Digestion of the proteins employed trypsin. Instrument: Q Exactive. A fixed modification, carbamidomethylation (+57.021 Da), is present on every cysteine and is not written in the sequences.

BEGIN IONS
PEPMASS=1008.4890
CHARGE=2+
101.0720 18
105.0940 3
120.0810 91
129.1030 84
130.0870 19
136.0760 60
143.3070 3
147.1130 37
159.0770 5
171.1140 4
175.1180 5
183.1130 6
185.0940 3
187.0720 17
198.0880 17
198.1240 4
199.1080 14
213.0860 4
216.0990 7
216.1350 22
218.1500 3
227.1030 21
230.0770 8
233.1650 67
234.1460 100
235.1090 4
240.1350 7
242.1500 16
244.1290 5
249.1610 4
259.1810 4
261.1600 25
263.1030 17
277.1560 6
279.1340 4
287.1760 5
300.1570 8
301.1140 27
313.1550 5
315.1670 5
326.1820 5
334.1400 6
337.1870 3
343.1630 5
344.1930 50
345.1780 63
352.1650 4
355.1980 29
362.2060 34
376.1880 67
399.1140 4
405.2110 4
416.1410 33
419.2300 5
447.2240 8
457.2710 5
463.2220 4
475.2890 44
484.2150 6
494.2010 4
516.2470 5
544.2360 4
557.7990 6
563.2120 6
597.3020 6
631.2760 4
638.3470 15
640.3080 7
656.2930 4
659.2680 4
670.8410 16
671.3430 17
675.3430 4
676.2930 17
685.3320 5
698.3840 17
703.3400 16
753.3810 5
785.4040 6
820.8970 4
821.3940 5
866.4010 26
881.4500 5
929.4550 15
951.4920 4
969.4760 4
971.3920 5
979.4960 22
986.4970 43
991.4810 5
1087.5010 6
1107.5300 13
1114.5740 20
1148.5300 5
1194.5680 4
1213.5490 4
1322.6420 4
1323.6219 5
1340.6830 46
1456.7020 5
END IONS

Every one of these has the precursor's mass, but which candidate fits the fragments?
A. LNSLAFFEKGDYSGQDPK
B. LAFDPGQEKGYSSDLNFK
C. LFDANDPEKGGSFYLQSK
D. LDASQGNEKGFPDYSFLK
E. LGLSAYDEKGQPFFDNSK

C fits best.

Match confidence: 0.99
Peak labels: y1 (147.1130), y2 (234.1460), y3 (362.2060), y4 (475.2890), y5 (638.3470), y6 (785.4040), y8 (929.4550), y9 (986.4970), y10 (1114.5740), y10++ (557.7990), y12 (1340.6830), y12++ (670.8410), y15++ (820.8970), b2 (261.1600), b3 (376.1880), b4 (447.2240), b6 (676.2930), b10 (1087.5010), y1-H2O (129.1030), y1-NH3 (130.0870), y2-H2O (216.1350), y3-H2O (344.1930), y3-NH3 (345.1780), y4-H2O (457.2710), y9-NH3 (969.4760), b5-NH3 (544.2360), b6-NH3 (659.2680), b12-H2O (1213.5490), a2 (233.1650), a4 (419.2300), internal-DA-CO (159.0770), internal-DP-CO (185.0940), internal-DA (187.0720), internal-QS-H2O (198.0880), internal-PE-CO (199.1080), internal-DP (213.0860), internal-QS (216.0990), internal-PE (227.1030), internal-ND (230.0770), internal-SF (235.1090), internal-LQ (242.1500), internal-YL-CO (249.1610), internal-FD (263.1030), internal-YL (277.1560), internal-DAN (301.1140), internal-EKG (315.1670), internal-FDA (334.1400), internal-PEK-H2O (337.1870), internal-PEK (355.1980), internal-YLQ (405.2110), internal-DAND (416.1410), imm Q (101.0720), imm F (120.0810), imm Y (136.0760), y12++ M+1 (671.3430), y15++ M+1 (821.3940)